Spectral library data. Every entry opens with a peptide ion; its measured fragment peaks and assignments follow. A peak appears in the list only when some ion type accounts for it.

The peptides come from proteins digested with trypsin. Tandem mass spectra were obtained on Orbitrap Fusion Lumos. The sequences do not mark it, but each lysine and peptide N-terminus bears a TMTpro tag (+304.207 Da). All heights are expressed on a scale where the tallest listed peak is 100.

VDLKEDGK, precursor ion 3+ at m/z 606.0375
    508.343	100% "y2"
    519.312	89% "b2"
    649.403	61% "y6^2"
    654.885	51% "b6^2"
    404.283	44% "b1"
    706.919	35% "y7^2"
    305.216	33% "whole tag"
    623.368	27% "y3"
    752.412	26% "y4"
    451.320	25% "y1"
    376.288	19% "a1"
    592.859	14% "y5^2"
    597.374	10% "b5^2"
    1308.777	9% "b6"
Estimated confidence: very strong, 99%

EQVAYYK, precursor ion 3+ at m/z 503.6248
    562.315	100% "b2"
    451.319	65% "y1"
    136.075	51% "imm. Y"
    614.383	48% "y2"
    661.383	45% "b3"
    732.420	43% "b4"
    434.257	32% "b1"
    777.445	21% "y3"
    633.388	10% "a3"
    305.214	7% "whole tag"
    534.319	6% "a2"
    848.481	6% "y4"
    895.485	6% "b5"
    704.426	4% "a4"
    307.694	3% "y2^2"
    406.262	2% "a1"
    867.484	1% "a5"
    644.356	1% "b3-NH3"
    643.369	1% "b3-H2O"
    545.288	1% "b2-NH3"
Estimated confidence: very strong, 99%